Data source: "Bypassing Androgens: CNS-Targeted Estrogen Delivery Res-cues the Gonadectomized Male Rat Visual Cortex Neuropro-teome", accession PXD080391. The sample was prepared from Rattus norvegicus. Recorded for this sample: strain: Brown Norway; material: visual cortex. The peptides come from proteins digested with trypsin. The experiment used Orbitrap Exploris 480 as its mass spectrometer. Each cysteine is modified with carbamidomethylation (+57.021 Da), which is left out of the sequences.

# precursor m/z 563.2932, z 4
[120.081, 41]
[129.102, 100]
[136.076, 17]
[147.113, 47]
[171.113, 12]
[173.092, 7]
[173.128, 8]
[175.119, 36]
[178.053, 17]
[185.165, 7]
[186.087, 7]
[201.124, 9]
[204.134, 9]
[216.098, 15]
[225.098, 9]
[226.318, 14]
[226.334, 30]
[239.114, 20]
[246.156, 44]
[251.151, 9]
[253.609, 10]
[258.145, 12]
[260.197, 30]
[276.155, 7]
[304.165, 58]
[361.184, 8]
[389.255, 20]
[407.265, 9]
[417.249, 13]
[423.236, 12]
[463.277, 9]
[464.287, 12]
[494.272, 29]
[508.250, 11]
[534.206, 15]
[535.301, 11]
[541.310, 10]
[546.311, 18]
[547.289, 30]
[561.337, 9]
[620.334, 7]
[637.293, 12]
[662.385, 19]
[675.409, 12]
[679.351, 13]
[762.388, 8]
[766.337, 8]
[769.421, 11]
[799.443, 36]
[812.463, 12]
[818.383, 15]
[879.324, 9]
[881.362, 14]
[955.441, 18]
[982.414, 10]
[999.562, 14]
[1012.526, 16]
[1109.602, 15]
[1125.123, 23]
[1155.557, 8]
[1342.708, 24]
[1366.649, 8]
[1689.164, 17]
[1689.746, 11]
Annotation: y1 175.119, b2 239.114, y2 246.156, b4 423.236, b5 494.272, y5 561.337, y6 662.385, b7 679.351, b8-18 762.388, y7 799.443, y9 999.562, y10-18 1109.602, y12 1342.708
Top hit: HTALAANTQSQQSIHTTTLAR - 99%
PTMs: none
Chemical formula: C93H156N32O33
Theoretical neutral mass: 2249.1513 Da
Precursor mass error: -3.4 ppm
Cleavages seen: 11 of 20
From protein: WD repeat-containing protein 7 (Wdr7, Q9ERH3)
Location: 1279-1299
Measured neutral mass: 2249.144 Da
Residues whose order the peaks leave open: H1-T2, A3-L4, A6-N7, T8-Q9, S10-Q12, S13-I14, T17-L19